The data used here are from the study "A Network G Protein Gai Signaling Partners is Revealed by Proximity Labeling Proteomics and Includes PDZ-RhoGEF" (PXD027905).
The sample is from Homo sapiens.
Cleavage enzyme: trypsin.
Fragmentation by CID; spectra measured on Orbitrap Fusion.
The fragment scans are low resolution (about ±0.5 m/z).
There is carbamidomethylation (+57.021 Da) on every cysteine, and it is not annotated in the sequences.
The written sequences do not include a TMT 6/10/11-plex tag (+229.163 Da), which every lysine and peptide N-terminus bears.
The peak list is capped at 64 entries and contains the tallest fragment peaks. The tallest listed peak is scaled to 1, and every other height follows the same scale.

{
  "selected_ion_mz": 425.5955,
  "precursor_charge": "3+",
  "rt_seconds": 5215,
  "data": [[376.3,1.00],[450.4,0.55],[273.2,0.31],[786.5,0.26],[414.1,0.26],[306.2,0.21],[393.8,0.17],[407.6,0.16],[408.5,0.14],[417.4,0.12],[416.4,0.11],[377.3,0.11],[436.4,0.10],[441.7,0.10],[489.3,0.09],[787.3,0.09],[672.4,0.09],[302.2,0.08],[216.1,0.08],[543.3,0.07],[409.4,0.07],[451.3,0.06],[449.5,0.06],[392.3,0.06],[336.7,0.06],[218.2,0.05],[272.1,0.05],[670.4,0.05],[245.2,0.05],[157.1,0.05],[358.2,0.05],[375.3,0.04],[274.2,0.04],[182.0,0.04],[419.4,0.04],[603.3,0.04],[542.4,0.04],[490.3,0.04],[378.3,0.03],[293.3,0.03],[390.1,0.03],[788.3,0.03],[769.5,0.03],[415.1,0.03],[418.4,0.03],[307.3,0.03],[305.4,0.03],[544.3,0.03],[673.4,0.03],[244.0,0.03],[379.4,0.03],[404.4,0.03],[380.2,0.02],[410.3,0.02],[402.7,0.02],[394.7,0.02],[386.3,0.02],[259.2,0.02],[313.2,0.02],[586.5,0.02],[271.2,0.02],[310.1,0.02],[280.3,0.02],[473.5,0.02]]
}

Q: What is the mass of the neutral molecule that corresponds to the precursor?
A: In daltons, 1273.765, from (m/z − 1.00728) × 3.

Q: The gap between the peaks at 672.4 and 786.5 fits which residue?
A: The two peaks differ by 114.1; this matches asparagine (N), residue mass 114.0.

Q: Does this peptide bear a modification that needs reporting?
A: No modification to report.

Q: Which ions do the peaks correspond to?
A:
ion	m/z
a1	273.2
b4++	336.7
y1	376.3
y1 iso1	377.3
b5++	393.8
b6-H2O++ or b6-NH3++	441.7
b6++	450.4
y2	489.3
y2 iso1	490.3
b3	543.3
b3 iso1	544.3
b4	672.4
b4 iso1	673.4
b5	786.5
b5 iso1	787.3

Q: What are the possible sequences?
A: AEIENIK
Reliability: 85%

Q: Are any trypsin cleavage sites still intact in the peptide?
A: None present.

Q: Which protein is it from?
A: Keratin, type II cytoskeletal 4 (KRT4, P19013), residues 367 to 373; the same sequence is also encoded elsewhere (other genes: 1).

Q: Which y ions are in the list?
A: y1 and y2.